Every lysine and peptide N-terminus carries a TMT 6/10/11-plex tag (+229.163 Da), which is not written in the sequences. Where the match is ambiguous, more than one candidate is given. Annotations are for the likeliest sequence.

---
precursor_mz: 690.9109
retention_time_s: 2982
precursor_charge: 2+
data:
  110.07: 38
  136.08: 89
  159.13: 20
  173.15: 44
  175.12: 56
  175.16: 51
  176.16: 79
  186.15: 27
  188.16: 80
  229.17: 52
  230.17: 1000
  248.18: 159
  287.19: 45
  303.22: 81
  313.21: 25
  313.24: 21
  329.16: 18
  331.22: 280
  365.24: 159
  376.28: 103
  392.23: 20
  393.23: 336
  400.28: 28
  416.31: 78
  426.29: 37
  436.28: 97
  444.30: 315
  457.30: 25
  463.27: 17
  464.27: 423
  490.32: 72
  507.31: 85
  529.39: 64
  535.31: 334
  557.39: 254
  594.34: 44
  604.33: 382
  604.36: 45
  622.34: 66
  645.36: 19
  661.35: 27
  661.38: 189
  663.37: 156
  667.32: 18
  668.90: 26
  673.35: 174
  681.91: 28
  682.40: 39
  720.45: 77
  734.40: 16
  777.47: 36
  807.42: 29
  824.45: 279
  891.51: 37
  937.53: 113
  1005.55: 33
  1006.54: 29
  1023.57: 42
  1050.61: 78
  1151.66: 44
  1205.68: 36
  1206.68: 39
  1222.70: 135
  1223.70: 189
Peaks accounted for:
ion	m/z
y1 +K	376.28
y2 +N	490.32
y3 +N	604.36
y4 +G	661.38
y5 +Y	824.45
y6 +I	937.53
y7 +L	1050.61
b1 +T	331.22
b2 +L	444.30
b3 +I	557.39
b4 +Y	720.45
b5 +G	777.47
b6 +N	891.51
b7 +N	1005.55
y5-NH3	807.42
b2-H2O	426.29
a1	303.22
a2	416.31
a3	529.39
prec-H2O++	681.91
prec-NH3++	682.40
imm(Y)	136.08
tag ion	230.17
What it could be:
* TLIYGNNK (firm, 99%)
Mass error: -7.7 ppm
Cleavages seen: 7 of 7
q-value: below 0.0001
Precursor neutral mass: 1379.807 Da
Residues the ladder does not order: none

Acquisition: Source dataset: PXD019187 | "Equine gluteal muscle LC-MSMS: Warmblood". The sample analysed here came from Equus caballus. Sample conditions: strain: Warmblood; material: gluteus medius muscle; mixed groups: myofibrillar myopathy and control horses in one TMT10 set; extract: RIPA buffer protein extract, tryptic peptides. Cleavage enzyme: trypsin. The mass spectrometer was Q Exactive HF.